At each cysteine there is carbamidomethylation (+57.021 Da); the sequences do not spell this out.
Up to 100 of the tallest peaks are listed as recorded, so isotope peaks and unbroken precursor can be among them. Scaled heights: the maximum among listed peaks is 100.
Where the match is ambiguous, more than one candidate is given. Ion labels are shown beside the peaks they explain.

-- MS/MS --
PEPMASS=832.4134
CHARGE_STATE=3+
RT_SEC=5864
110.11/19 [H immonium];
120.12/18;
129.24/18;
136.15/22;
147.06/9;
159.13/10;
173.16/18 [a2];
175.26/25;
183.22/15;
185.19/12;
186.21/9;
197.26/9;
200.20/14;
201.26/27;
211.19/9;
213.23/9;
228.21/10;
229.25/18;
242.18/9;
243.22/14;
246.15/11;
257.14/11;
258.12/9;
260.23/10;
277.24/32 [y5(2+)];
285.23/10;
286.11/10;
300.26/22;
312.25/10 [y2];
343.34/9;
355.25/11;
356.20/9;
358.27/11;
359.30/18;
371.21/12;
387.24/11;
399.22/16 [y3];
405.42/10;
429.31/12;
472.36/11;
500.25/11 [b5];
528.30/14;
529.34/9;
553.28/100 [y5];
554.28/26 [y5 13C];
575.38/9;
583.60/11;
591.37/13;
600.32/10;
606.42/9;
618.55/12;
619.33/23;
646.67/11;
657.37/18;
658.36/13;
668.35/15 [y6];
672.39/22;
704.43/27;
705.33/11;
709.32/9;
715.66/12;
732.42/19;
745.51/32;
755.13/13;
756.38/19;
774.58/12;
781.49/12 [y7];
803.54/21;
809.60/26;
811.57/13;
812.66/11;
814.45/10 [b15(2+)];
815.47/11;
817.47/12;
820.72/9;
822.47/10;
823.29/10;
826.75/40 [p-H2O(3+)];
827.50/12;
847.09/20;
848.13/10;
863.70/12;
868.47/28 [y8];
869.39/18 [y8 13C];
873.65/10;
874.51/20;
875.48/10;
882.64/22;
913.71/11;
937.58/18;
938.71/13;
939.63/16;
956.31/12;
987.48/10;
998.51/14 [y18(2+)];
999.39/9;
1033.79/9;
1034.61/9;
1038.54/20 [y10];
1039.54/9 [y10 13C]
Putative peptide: ISPMAVEEVIEMQGLSLDPGSHR
Match probability: 0.99
Mods: none; Explained intensity: 26%; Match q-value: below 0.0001; Precursor neutral mass: 2494.218 Da; Residues the ladder does not order: I1-A5, V6-Q13, G14-L15, P19-G20, H22-R23

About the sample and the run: Material from Salmonella phage SPN3US was analysed. Conditions of this sample: material: cells; medium: M9CA medium with glucose. Enzyme used for proteolysis: trypsin. Instrument used: Orbitrap Fusion Lumos. Fragment masses are of low resolution, good to about 0.5 m/z.